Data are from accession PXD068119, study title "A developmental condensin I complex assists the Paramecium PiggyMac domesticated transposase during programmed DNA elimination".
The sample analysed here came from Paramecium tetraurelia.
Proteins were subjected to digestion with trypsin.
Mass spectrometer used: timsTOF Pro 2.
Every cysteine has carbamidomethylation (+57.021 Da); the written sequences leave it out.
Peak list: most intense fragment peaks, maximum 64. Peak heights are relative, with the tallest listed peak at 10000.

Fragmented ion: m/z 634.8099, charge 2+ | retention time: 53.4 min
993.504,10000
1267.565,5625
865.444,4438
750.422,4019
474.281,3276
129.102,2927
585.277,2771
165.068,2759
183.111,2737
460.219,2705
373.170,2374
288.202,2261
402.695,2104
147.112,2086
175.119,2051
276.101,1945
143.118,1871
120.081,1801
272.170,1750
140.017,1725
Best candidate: M[Oxidation]QQDYIWIR [0.99]
Mods: oxidation on M1
Theoretical neutral mass: 1267.6019 Da
Precursor error: +2.6 ppm
Explained intensity: 46%
Bond coverage: 6 of 8
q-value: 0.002
Precursor neutral mass: 1267.605 Da
Order not fixed by the main ion series: M1-Q2, Y5-I6
Fragment assignments: y1 (175.12); b2 (276.10); y2 (288.20); y3 (474.28); y5 (750.42); y6 (865.44); y7 (993.50)